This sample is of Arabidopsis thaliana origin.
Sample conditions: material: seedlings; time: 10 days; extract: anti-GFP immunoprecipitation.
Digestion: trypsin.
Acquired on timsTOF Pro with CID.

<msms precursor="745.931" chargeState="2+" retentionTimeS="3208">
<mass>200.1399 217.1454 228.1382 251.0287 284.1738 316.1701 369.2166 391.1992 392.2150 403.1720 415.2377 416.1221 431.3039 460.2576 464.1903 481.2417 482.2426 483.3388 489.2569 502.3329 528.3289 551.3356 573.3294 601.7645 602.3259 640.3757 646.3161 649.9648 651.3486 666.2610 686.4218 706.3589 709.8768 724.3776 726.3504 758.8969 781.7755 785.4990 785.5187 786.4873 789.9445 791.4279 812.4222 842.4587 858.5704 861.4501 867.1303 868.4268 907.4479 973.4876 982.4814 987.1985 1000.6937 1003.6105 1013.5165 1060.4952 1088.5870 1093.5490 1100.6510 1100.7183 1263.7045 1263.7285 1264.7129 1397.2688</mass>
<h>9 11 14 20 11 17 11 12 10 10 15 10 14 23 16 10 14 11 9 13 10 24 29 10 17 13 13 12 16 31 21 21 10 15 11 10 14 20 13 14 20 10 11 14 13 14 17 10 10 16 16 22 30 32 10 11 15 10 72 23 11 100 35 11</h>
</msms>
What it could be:
  (+57.02)-AVYPFAVILSPTR	uncertain, 40%
  none of these	uncertain, 60%
Observed mass: 1489.847 Da
Peak identities: a2 = 200.1399, b2 = 228.1382, b3 = 391.1992, internal-PFAV = 415.2377, y4 = 460.2576, y5 = 573.3294, y6 = 686.4218, b6 = 706.3589, y7 = 785.4990, y9 = 1003.6105, y10 = 1100.6510, y11 = 1263.7045